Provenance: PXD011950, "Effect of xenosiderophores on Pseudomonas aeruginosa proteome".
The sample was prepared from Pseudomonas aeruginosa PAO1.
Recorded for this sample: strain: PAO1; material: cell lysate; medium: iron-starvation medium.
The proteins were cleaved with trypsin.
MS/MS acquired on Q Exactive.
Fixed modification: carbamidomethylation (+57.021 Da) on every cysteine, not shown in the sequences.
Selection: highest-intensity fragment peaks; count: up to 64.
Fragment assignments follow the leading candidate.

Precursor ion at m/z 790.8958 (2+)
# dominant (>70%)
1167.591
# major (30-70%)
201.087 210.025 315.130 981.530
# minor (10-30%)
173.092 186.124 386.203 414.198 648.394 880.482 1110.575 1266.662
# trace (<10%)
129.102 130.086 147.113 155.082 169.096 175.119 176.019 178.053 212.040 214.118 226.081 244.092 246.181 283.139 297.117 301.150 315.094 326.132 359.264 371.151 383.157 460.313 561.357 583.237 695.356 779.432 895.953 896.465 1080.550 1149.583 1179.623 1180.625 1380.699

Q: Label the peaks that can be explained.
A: y1 (147.11), y2 (246.18), y3 (359.26), y4 (460.31), y5 (561.36), y6 (648.39), y7 (779.43), y8 (880.48), y9 (981.53), y10 (1110.58), y11 (1167.59), y12 (1266.66), y13 (1380.70), b2 (201.09), b3 (315.13), b4 (414.20), y1-H2O (129.10), y1-NH3 (130.09), y11-H2O (1149.58), b3-H2O (297.12), b6-NH3 (583.24), a2 (173.09), a4 (386.20), internal NV-CO (186.12), internal NV (214.12), internal EN-H2O (226.08), internal EN (244.09)

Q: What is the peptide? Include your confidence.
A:
1) AENVGETTMSTTLVK (99%)

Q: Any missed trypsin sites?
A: No missed cleavages.

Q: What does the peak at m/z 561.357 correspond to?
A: m/z 561.357 is y5: the last 5 residues (TTLVK), charge 1+.

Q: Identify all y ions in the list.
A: y1, y2, y3, y4, y5, y6, y7, y8, y9, y10, y11, y12 and y13.